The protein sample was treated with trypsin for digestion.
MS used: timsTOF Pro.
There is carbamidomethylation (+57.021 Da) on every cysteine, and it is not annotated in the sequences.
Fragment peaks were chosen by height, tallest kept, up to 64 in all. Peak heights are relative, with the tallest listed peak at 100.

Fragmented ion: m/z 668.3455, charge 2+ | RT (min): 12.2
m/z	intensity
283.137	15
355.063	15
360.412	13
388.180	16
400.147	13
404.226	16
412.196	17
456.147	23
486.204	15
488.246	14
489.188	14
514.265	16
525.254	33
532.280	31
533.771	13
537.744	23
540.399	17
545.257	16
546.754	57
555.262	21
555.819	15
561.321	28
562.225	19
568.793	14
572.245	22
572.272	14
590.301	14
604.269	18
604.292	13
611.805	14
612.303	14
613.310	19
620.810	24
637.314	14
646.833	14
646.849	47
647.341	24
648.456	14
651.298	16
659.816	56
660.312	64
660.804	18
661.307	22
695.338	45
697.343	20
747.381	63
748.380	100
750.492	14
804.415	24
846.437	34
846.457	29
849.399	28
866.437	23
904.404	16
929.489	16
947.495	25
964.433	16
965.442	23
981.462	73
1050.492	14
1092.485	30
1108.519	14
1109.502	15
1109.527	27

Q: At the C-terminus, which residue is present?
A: R (arginine).

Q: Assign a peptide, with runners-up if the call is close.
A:
- LIQDK[Carbamyl]YQQTR (0.90)

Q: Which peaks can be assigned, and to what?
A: [(514.265, "y4-H2O"), (532.280, "y4"), (546.754, "y8-NH3++"), (555.262, "y8++"), (611.805, "y9++"), (612.303, "y9++ isotope"), (695.338, "y5"), (804.415, "b6"), (866.437, "y6"), (964.433, "y7-NH3"), (981.462, "y7"), (1092.485, "y8-NH3"), (1109.527, "y8")]

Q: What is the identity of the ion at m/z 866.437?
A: The peak at m/z 866.437 belongs to y6, i.e. the last 6 residues (KYQQTR), charge 1+.

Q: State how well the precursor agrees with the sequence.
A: Theoretical m/z = 668.3544, thus error = -13.3 ppm.

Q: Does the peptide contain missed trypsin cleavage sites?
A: No missed sites.

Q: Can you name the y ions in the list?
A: y4, y5, y6, y7, y8 and y9.